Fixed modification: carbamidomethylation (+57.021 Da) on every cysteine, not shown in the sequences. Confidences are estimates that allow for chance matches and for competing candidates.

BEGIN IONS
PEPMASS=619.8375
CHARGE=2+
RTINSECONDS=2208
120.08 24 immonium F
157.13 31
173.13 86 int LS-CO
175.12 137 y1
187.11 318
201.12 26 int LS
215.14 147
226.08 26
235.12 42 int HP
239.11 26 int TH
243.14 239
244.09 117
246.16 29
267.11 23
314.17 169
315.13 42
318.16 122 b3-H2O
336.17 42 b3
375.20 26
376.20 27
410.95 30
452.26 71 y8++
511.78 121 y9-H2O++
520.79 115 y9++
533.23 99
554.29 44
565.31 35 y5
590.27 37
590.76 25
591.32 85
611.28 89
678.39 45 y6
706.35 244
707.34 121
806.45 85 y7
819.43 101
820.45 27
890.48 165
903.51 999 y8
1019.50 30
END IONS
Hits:
1. PTHPQLSFVGR (99%)
Elemental formula: C56H87N17O15
Cleavages seen: 6 of 10
Source protein: HlyD family secretion protein (BruAb2_0846, Q577E6)
Position in protein: 73-83
Taxon: Brucella abortus

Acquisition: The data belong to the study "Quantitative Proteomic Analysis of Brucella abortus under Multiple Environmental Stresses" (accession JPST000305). Derived from Brucella abortus. Recorded for this sample: strain: 104-M; material: cells. Enzyme: trypsin. Instrument used: Q Exactive.